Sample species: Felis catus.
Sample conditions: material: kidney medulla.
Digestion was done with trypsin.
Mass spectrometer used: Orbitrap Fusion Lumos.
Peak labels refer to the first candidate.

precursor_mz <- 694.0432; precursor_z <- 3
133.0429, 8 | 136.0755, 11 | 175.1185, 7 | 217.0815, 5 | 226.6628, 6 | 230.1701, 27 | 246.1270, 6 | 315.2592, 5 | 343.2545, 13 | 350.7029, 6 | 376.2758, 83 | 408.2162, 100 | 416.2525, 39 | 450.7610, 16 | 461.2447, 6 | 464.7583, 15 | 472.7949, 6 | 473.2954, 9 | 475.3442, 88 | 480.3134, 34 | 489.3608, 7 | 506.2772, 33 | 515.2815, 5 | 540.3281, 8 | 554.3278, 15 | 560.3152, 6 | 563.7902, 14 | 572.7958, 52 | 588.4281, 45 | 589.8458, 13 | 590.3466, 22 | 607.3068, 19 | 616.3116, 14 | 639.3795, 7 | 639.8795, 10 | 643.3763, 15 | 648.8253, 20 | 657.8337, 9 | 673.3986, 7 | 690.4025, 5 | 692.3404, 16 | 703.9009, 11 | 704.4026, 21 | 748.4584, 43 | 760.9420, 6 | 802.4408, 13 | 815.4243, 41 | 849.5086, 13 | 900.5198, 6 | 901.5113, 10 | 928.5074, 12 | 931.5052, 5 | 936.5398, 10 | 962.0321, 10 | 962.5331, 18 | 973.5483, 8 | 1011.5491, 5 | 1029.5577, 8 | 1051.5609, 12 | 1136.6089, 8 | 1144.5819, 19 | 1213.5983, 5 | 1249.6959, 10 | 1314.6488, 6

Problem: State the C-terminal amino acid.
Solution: Lysine, symbol K.

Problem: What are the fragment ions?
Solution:
* 376.2758 = y1 +K(+229.16)
* 475.3442 = y2 +V
* 588.4281 = y3 +L
* 748.4584 = y4 +C(+57.02)
* 849.5086 = y5 +T
* 936.5398 = y6 +S
* 1051.5609 = y7 +D
* 343.2545 = b1 +(+229.16)-L
* 480.3134 = b2 +H
* 643.3763 = b3 +Y
* 350.7029 = b4(2+) +G
* 815.4243 = b5 +D
* 408.2162 = b5(2+)
* 928.5074 = b6 +L
* 464.7583 = b6(2+)
* 1029.5577 = b7 +T
* 515.2815 = b7(2+)
* 1144.5819 = b8 +D
* 572.7958 = b8(2+)
* 616.3116 = b9(2+) +S
* 416.2525 = y5-H2O(2+)
* 1011.5491 = b7-H2O
* 506.2772 = b7-H2O(2+)
* 563.7902 = b8-H2O(2+)
* 1213.5983 = b9-H2O
* 607.3068 = b9-H2O(2+)
* 1314.6488 = b10-H2O
* 657.8337 = b10-H2O(2+)
* 315.2592 = a1
* 900.5198 = a6
* 217.0815 = int. TD
* 133.0429 = Imm-C(cam)
* 136.0755 = Imm-Y
* 230.1701 = intact tag

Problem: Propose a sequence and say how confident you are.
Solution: (+229.16)-LHYGDLTDSTC(+57.02)LVK(+229.16)
Reliability: 0.99

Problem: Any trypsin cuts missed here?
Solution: Count: 0.

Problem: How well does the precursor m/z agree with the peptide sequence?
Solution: The calculated m/z equals 694.0432; accordingly, the error equals +0.1 ppm.